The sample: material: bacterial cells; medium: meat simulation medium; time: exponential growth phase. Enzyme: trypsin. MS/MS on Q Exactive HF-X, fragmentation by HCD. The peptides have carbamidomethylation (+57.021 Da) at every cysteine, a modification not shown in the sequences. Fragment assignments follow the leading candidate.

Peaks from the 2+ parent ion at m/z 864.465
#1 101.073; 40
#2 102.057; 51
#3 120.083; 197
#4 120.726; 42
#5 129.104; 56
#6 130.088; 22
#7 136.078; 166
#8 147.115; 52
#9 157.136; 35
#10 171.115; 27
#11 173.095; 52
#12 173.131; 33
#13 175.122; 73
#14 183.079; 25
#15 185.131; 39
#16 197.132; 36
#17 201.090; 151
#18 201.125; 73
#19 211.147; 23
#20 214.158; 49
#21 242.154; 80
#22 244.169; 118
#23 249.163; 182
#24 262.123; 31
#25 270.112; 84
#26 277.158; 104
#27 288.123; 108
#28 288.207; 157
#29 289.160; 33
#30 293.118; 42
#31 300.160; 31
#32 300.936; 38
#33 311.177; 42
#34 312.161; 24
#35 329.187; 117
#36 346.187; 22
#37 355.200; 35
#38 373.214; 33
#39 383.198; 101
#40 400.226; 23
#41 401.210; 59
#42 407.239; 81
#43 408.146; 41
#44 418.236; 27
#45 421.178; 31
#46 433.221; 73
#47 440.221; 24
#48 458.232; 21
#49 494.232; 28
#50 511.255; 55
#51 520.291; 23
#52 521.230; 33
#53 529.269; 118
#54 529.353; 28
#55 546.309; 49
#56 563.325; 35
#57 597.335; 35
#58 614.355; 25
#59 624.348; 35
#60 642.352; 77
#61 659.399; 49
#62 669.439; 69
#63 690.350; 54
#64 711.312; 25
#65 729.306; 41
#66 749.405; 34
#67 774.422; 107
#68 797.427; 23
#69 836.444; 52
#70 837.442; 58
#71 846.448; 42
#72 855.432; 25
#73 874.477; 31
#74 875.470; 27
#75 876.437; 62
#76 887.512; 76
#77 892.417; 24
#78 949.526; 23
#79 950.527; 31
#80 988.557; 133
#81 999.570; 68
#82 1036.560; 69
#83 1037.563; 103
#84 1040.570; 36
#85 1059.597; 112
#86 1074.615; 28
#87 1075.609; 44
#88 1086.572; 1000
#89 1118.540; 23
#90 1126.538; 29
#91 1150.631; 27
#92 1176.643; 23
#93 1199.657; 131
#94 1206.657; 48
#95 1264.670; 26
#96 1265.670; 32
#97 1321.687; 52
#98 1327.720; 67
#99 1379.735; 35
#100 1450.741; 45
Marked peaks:
- 101.073: imm(Q)
- 102.057: imm(E)
- 173.095: a2
- 175.122: y1
- 183.079: b2-H2O
- 201.090: b2
- 270.112: b3-H2O
- 288.123: b3
- 288.207: y2
- 300.160: int. ADL
- 311.177: int. SLQ-H2O
- 329.187: int. SLQ
- 373.214: a4
- 383.198: b4-H2O
- 401.210: b4
- 458.232: int. ESLQ
- 511.255: b5-H2O
- 529.269: b5
- 614.355: a6
- 624.348: b6-H2O
- 642.352: b6
- 690.350: y6
- 876.437: y7
- 1086.572: y9
- 1199.657: y10
- 1327.720: y11
Likeliest peptide: AESLQIPIWSEADLR - almost certain
PTMs: none; Chemical formula: C77H122N20O25; Share of listed intensity explained: 42%; Organism: Brochothrix thermosphacta
Probable second peptide in the scan: LYEDFATIDLLSNGR/2 at m/z 863.95, with b2 277.158, y3 346.187, y4 433.221, b4 521.230, y5 546.309, y7 774.422, y8 887.512, y9 988.557, y10 1059.597, y11 1206.657, y12 1321.687, y13 1450.741